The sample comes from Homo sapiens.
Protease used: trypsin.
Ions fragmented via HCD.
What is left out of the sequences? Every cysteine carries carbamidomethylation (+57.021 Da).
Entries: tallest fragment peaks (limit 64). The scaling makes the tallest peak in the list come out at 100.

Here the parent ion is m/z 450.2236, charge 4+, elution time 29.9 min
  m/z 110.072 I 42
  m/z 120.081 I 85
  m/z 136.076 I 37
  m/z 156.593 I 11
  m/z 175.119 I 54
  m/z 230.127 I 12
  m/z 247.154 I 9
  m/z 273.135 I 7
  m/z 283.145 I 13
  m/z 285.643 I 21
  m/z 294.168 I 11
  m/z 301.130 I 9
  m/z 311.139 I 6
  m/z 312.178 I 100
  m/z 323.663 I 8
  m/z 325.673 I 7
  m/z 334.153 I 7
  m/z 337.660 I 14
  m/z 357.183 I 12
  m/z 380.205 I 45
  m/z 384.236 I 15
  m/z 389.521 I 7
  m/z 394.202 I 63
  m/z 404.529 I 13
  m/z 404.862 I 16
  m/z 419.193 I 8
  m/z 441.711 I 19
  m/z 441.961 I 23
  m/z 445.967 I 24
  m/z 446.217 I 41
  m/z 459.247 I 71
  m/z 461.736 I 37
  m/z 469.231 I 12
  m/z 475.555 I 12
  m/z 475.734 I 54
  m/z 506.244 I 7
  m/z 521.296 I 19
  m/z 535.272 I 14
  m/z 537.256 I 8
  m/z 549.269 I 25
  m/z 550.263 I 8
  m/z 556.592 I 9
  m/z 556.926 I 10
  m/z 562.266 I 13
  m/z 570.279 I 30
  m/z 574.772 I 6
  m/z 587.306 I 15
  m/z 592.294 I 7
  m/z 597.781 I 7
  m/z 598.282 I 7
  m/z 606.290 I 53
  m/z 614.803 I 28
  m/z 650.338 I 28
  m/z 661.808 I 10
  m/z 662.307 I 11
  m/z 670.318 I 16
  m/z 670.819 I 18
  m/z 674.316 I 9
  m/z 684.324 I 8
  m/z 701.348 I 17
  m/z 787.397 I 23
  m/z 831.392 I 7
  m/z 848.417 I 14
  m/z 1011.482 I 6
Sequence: INRHEHYFNQFHR (high)
Modified residues: none | Monoisotopic mass: 1796.8608 Da | Mass error: +2.5 ppm | Source protein: Calreticulin-3 (CALR3, Q96L12) | Protein's organism: Homo sapiens | Measured neutral mass: 1796.865 Da | Order not fixed by the main ion series: N2-R3
Explained peaks: 110.072: imm H | 120.081: imm F | 136.076: imm Y | 156.593: y2²⁺ | 175.119: y1 | 230.127: y3²⁺ | 273.135: internal-HY-CO | 283.145: internal-YF-CO | 285.643: y4-NH3²⁺ | 294.168: y2-H2O | 301.130: internal-HY | 311.139: internal-YF | 312.178: y2 | 325.673: b5²⁺ | 384.236: b3 | 394.202: b6²⁺ | 404.529: b9³⁺ | 404.862: b9³⁺+i | 445.967: p-NH3⁴⁺ | 446.217: p-NH3⁴⁺+i | 459.247: y3 | 475.734: b7²⁺ | 506.244: y7²⁺ | 521.296: b4 | 537.256: internal-NRHE | 549.269: b8²⁺ | 562.266: y12³⁺ | 570.279: y4-NH3 | 574.772: y8²⁺ | 587.306: y4 | 597.781: b9-NH3²⁺ | 598.282: b9-NH3²⁺+i | 606.290: b9²⁺ | 650.338: b5 | 661.808: b10-NH3²⁺ | 662.307: b10-NH3²⁺+i | 670.318: b10²⁺ | 670.819: b10²⁺+i | 684.324: y5-NH3 | 701.348: y5 | 787.397: b6 | 831.392: y6-NH3 | 848.417: y6 | 1011.482: y7